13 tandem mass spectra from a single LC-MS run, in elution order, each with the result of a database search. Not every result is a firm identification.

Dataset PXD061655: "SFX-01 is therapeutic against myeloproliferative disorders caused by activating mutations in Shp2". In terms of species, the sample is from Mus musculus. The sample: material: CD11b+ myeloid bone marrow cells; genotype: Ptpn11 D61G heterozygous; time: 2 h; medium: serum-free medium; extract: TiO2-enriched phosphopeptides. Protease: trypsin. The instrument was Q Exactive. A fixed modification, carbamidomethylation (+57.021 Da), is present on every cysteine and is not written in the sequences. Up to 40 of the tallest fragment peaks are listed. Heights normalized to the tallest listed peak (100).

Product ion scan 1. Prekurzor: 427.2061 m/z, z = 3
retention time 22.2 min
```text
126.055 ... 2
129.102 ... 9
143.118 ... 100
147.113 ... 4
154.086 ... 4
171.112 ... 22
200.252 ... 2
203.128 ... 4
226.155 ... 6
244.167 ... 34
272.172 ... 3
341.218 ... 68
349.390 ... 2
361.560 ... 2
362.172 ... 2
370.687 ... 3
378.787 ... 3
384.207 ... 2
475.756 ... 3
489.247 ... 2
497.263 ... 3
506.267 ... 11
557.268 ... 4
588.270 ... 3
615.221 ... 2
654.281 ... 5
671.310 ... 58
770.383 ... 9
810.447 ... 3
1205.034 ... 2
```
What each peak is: 147.113 (y1 +K), 244.167 (y2 +P), 341.218 (y3 +P), 171.112 (b2 +AV), 129.102 (y1-18), 226.155 (y2-18), 810.447 (y7-98), 506.267 (y9-98^2), 370.687 (b7-18^2), 143.118 (a2)
Plausible peptides:
- AVNSTRET(+79.97)PPK [weak, 60%]
- AVNST(+79.97)RETPPK [very weak, 20%]
- AVNS(+79.97)TRETPPK [very weak, 15%]
Neutral mass: 1278.596 Da

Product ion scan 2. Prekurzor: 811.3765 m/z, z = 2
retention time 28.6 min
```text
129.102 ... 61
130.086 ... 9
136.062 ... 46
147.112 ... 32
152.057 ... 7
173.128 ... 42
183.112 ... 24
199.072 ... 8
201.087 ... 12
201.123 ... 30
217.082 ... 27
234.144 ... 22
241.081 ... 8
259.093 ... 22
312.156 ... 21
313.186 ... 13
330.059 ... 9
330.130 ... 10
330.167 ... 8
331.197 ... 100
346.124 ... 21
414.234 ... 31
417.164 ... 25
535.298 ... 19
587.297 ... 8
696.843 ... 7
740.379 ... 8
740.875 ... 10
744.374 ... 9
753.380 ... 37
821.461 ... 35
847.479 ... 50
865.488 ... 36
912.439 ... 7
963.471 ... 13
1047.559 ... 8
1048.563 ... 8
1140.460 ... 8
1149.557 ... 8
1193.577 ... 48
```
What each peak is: 147.112 (y1 +K), 234.144 (y2 +S), 331.197 (y3 +P), 963.471 (y8), 201.123 (b2 +LS), 330.167 (b3 +E), 912.439 (b8), 129.102 (y1-18), 130.086 (y1-17), 313.186 (y3-18), 414.234 (y4-98), 865.488 (y8-98), 183.112 (b2-18), 312.156 (b3-18), 1193.577 (b11-98), 173.128 (a2), 199.072 (internal SE-18), 201.087 (internal EA), 217.082 (internal SE), 241.081 (internal EE-18), 259.093 (internal EE), 330.130 (internal EEA), 346.124 (internal SEE)
Plausible peptides:
- LSEEAEPRPTT(+79.97)PSK [strong, 95%]
Neutral mass: 1620.738 Da

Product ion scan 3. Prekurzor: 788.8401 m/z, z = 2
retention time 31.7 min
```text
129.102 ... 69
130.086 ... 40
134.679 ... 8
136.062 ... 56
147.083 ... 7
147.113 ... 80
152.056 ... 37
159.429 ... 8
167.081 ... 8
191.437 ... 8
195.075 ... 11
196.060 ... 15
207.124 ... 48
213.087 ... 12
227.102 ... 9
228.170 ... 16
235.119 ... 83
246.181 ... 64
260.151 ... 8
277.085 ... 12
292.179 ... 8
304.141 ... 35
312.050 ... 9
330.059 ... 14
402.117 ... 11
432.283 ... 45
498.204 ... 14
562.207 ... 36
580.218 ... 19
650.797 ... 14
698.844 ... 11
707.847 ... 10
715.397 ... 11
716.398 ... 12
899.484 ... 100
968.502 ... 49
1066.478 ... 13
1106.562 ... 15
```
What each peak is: 147.113 (y1 +K), 246.181 (y2 +V), 432.283 (y4 +SV), 715.397 (y7 +GPE), 899.484 (y9 +PS), 1066.478 (y10 +S(+79.97)), 650.797 (y12^2 +PH), 277.085 (b2 +EM(+15.99)), 129.102 (y1-18), 130.086 (y1-17), 228.170 (y2-18), 968.502 (y10-98), 213.087 (b2-64), 580.218 (b5-98), 207.124 (internal PH-28), 227.102 (internal PE), 235.119 (internal PH), 402.117 (internal PHS(+79.97))
Plausible peptides:
- EM(+15.99)PHS(+79.97)PSGPESVVK [very strong, 99%]
Neutral mass: 1575.666 Da

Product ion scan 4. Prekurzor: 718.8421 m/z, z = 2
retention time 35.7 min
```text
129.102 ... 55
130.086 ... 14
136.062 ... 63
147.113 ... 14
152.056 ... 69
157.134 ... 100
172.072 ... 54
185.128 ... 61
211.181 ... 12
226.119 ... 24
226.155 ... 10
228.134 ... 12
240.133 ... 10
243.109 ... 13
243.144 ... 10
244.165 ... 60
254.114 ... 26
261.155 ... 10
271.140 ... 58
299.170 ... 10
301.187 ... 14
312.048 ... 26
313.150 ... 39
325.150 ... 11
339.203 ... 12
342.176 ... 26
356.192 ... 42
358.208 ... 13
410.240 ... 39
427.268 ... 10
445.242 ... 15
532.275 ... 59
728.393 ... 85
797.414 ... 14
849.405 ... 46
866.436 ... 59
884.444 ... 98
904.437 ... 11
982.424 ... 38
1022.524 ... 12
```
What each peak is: 147.113 (y1 +K), 244.165 (y2 +P), 358.208 (y3 +N), 445.242 (y4 +S), 532.275 (y5 +S), 728.393 (y7 +PV), 982.424 (y9 +SS(+79.97)), 185.128 (b2 +AL), 299.170 (b3 +N), 356.192 (b4 +G), 129.102 (y1-18), 130.086 (y1-17), 226.155 (y2-18), 797.414 (y8-98), 884.444 (y9-98), 157.134 (a2), 172.072 (internal NG), 228.134 (internal LN), 271.140 (internal NGV)
Plausible peptides:
- ALNGVSS(+79.97)PVSSNPK [strong, 95%]
Neutral mass: 1435.670 Da

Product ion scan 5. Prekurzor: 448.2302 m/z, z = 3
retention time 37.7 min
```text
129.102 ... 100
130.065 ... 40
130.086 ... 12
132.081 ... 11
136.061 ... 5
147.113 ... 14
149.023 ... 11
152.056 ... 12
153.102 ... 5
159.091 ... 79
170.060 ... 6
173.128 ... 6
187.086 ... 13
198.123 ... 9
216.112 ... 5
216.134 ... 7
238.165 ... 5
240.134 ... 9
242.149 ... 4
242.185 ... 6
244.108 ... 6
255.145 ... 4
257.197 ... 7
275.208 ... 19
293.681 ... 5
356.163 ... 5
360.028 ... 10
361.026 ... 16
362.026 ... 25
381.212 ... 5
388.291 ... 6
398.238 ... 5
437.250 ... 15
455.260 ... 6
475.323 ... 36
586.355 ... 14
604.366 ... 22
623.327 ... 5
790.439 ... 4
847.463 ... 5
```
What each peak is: 147.113 (y1 +K), 275.208 (y2 +K), 388.291 (y3 +L), 475.323 (y4 +S), 238.165 (y4^2), 604.366 (y5 +E), 790.439 (y6 +W), 847.463 (y7 +G), 216.134 (b2 +KS), 129.102 (y1-18), 130.086 (y1-17), 257.197 (y2-18), 586.355 (y5-18), 293.681 (y5-18^2), 198.123 (b2-18), 398.238 (b4-98), 455.260 (b5-98), 216.112 (internal GW-28), 242.185 (internal LK), 244.108 (internal GW), 159.091 (imm. W)
Plausible peptides:
- KSS(+79.97)LGWESLKK [strong, 90%]
- KS(+79.97)SLGWESLKK [very weak, 10%]
Neutral mass: 1341.669 Da

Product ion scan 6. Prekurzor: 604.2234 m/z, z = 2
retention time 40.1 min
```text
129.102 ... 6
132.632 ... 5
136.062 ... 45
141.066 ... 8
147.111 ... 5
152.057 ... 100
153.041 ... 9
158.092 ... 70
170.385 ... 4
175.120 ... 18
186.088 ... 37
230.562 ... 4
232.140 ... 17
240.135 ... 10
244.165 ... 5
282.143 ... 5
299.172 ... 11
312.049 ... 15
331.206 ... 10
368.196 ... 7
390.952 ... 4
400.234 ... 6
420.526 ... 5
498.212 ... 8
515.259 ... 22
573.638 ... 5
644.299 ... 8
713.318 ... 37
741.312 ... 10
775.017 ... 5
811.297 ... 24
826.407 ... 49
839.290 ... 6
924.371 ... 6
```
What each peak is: 175.120 (y1 +R), 232.140 (y2 +G), 331.206 (y3 +V), 498.212 (y4 +S(+79.97)), 186.088 (b2 +NA), 299.172 (b3 +L), 400.234 (y4-98), 515.259 (y5-98), 644.299 (y6-98), 811.297 (y7-98), 924.371 (y8-98), 282.143 (b3-17), 368.196 (b4-98), 158.092 (a2)
Plausible peptides:
- NALS(+79.97)EDS(+79.97)VGR [very strong, 99%]
Neutral mass: 1206.432 Da

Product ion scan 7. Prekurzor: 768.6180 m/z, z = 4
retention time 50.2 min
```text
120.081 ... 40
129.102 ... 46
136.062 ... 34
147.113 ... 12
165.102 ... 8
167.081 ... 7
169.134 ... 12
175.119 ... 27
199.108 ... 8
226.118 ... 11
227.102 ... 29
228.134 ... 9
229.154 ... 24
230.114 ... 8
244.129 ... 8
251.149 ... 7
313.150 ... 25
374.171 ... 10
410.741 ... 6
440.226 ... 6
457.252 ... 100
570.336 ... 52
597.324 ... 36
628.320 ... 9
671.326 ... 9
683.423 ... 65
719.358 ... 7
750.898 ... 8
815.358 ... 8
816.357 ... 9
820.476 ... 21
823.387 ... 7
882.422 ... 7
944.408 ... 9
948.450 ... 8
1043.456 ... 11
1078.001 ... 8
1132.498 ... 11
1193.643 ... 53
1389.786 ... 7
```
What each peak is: 175.119 (y1 +R), 457.252 (y4 +PGQ), 570.336 (y5 +L), 683.423 (y6 +L), 820.476 (y7 +H), 410.741 (y7^2), 1193.643 (y10 +PEF), 597.324 (y10^2), 1389.786 (y12 +PV), 244.129 (b2 +KD), 815.358 (b7), 944.408 (b8 +E), 1043.456 (b9 +V), 440.226 (y4-17), 750.898 (y13-17^2), 226.118 (b2-18), 227.102 (b2-17), 228.134 (internal NL), 230.114 (internal TQ), 251.149 (internal HL), 374.171 (internal PEF), 120.081 (imm. F)
Plausible peptides:
- KDNLNDDEVDS(+79.97)KTQPVPEFHLLPGQR [weak, 50%]
- KDNLNDDEVDSKT(+79.97)QPVPEFHLLPGQR [very weak, 35%]
Neutral mass: 3070.443 Da

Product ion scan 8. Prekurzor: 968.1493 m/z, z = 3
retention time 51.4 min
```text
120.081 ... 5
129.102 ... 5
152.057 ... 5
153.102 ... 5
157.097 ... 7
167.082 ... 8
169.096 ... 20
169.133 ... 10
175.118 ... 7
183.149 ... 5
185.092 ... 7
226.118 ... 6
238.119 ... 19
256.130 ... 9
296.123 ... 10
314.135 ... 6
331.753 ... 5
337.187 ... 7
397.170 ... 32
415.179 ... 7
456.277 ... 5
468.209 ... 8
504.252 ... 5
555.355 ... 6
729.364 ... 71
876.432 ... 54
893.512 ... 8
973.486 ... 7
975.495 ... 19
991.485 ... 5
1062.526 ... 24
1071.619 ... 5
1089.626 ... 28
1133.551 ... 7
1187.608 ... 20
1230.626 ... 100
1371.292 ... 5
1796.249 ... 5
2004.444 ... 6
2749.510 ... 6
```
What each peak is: 175.118 (y1 +R), 504.252 (y5), 729.364 (y7 +PQ), 876.432 (y8 +F), 975.495 (y9 +V), 1062.526 (y10 +S), 1133.551 (y11 +A), 1230.626 (y12 +P), 456.277 (b4), 555.355 (b5 +V), 991.485 (b9), 1187.608 (b11 +PV), 893.512 (b9-98), 973.486 (b9-18), 1089.626 (b11-98), 157.097 (internal PS-28), 167.082 (internal PS-18), 169.096 (internal PA), 185.092 (internal PS), 226.118 (internal PQ), 238.119 (internal PAS-18), 256.130 (internal PAS), 296.123 (internal PSE-18), 314.135 (internal PSE), 415.179 (internal PSET), 120.081 (imm. F)
Plausible peptides:
- KVEVVS(+79.97)PATPVPSETAPASVFPQNGSAR [moderate, 80%]
- KVEVVSPAT(+79.97)PVPSETAPASVFPQNGSAR [very weak, 5%]
Neutral mass: 2901.426 Da

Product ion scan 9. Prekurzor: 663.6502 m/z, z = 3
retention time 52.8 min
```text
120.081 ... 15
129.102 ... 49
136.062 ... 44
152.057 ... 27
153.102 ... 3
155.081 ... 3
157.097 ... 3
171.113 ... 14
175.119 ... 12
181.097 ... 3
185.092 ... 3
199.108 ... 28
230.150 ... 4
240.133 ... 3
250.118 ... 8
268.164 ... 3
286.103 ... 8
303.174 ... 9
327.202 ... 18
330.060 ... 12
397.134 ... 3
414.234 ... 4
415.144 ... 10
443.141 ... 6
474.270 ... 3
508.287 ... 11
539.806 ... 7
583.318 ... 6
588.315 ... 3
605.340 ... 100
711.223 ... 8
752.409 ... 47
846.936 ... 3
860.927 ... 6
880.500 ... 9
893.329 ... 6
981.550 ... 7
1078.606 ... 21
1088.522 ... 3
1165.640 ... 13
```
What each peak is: 175.119 (y1 +R), 508.287 (y4 +GLY), 605.340 (y5 +P), 303.174 (y5^2), 752.409 (y6 +F), 880.500 (y7 +K), 981.550 (y8 +T), 1078.606 (y9 +P), 539.806 (y9^2), 1165.640 (y10 +S), 583.318 (y10^2), 199.108 (b2 +TP), 711.223 (b6), 588.315 (y5-17), 846.936 (y15-98^2), 181.097 (b2-18), 893.329 (b8-18), 171.113 (a2), 155.081 (internal PG), 157.097 (internal SP-28), 185.092 (internal SP), 230.150 (internal TK), 268.164 (internal PGL), 327.202 (internal PTK), 414.234 (internal SPTK), 474.270 (internal PTKF), 120.081 (imm. F)
Plausible peptides:
- TPS(+79.97)SEEISPTKFPGLYR [weak, 50%]
- TPSS(+79.97)EEISPTKFPGLYR [weak, 45%]
Neutral mass: 1987.929 Da

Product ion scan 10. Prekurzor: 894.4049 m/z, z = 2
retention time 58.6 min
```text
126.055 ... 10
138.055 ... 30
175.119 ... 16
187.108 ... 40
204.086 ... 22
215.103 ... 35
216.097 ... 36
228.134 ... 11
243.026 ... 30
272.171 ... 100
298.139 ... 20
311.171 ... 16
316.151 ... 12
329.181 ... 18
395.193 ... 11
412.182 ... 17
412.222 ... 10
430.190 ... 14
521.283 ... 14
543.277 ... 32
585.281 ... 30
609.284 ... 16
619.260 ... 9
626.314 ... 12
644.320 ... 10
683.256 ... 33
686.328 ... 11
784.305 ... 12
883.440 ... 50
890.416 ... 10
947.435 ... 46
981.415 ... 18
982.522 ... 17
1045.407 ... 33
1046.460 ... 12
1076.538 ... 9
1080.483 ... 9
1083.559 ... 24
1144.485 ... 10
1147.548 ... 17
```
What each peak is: 175.119 (y1 +R), 272.171 (y2 +P), 683.256 (y5 +PM(+15.99)S(+79.97)), 784.305 (y6 +T), 1045.407 (y9 +GGF), 1144.485 (y10 +V), 215.103 (b2 +DV), 316.151 (b3 +T), 430.190 (b4 +N), 543.277 (b5 +L), 644.320 (b6 +T), 585.281 (y5-98), 619.260 (y5-64), 686.328 (y6-98), 890.416 (y8-98), 947.435 (y9-98), 981.415 (y9-64), 1080.483 (y10-64), 1147.548 (y11-98), 298.139 (b3-18), 412.182 (b4-18), 626.314 (b6-18), 187.108 (a2), 216.097 (internal TN), 228.134 (internal NL), 311.171 (internal TNL-18), 329.181 (internal TNL)
Plausible peptides:
- DVTNLTVGGFTPM(+15.99)S(+79.97)PR [very strong, 99%]
Neutral mass: 1786.795 Da

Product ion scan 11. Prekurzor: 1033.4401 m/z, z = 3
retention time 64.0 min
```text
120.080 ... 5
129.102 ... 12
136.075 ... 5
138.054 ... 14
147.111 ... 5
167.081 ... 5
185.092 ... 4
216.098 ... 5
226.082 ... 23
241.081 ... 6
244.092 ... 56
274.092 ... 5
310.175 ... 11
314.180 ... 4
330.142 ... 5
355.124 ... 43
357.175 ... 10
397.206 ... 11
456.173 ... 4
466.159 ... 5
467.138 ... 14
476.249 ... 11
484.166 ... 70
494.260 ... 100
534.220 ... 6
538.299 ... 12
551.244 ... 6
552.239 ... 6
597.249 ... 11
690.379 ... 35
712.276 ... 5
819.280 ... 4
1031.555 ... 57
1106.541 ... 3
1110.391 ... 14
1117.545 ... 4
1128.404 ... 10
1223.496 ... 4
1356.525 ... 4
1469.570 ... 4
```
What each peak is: 147.111 (y1 +K), 310.175 (y2 +Y), 397.206 (y3 +S), 494.260 (y4 +P), 690.379 (y6 +PV), 1031.555 (y9 +PPF), 129.102 (y1-18), 476.249 (y4-18), 241.081 (b2-17), 355.124 (b3-17), 484.166 (b4-17), 597.249 (b5-17), 712.276 (b6-17), 167.081 (internal PS-18), 185.092 (internal PS), 216.098 (internal EN-28), 226.082 (internal EN-18), 244.092 (internal EN), 357.175 (internal NEL), 538.299 (internal PPFPV), 120.080 (imm. F), 136.075 (imm. Y)
Plausible peptides:
- QENELDLGSDTADHGGCST(+79.97)PPFPVPSYK [very weak, 30%]
- QENELDLGSDTADHGGCS(+79.97)TPPFPVPSYK [very weak, 20%]
- QENELDLGS(+79.97)DTADHGGCSTPPFPVPSYK [very weak, 5%]
Neutral mass: 3097.298 Da

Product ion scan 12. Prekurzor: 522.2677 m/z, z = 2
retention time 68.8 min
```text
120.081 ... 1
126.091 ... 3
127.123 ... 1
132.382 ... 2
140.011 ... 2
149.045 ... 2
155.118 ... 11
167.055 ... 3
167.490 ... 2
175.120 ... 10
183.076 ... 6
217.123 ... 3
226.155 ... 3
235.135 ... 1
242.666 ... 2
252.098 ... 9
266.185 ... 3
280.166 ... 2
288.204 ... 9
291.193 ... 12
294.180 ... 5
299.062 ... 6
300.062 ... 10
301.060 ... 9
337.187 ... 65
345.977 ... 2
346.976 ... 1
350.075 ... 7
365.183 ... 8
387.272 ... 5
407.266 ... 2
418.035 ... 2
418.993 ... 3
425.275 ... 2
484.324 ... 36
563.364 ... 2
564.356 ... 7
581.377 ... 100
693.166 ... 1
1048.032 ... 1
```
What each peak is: 175.120 (y1 +R), 288.204 (y2 +L), 387.272 (y3 +V), 484.324 (y4 +P), 242.666 (y4^2), 581.377 (y5 +P), 291.193 (y5^2), 183.076 (b2 +(-17.03)-QA), 350.075 (b3 +S(+79.97)), 564.356 (y5-17), 252.098 (b3-98), 365.183 (b4-98), 294.180 (internal PPV), 407.266 (internal LPPV)
Plausible peptides:
- (-17.03)-QAS(+79.97)LPPVLR [very strong, 99%]
Neutral mass: 1042.521 Da

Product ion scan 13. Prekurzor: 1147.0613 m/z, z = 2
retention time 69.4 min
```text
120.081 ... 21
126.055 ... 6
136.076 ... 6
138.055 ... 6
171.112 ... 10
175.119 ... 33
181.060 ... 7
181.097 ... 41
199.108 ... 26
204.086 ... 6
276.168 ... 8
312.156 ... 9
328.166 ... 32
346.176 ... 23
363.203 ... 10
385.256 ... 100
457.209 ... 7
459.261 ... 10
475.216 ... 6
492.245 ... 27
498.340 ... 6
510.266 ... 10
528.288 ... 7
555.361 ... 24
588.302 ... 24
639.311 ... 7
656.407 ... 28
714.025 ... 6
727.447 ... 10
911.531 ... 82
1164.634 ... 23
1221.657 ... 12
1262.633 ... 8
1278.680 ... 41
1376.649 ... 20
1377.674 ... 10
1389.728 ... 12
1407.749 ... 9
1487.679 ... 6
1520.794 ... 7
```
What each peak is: 175.119 (y1 +R), 385.256 (y3 +PL), 498.340 (y4 +L), 555.361 (y5 +G), 656.407 (y6 +T), 727.447 (y7 +A), 911.531 (y9 +PS), 1376.649 (y14), 1164.634 (y12-98), 1221.657 (y13-98), 1278.680 (y14-98), 1487.679 (y15-18), 1520.794 (y16-98), 312.156 (b3-18), 171.112 (internal GL), 181.097 (internal PT-18), 199.108 (internal PT), 328.166 (internal PTF-18), 346.176 (internal PTF), 459.261 (internal LPTF), 588.302 (internal PTFLE), 120.081 (imm. F)
Plausible peptides:
- ESLPTFLEGGPSS(+79.97)PSATGLPLR [strong, 85%]
- ESLPTFLEGGPS(+79.97)SPSATGLPLR [very weak, 10%]
Neutral mass: 2292.108 Da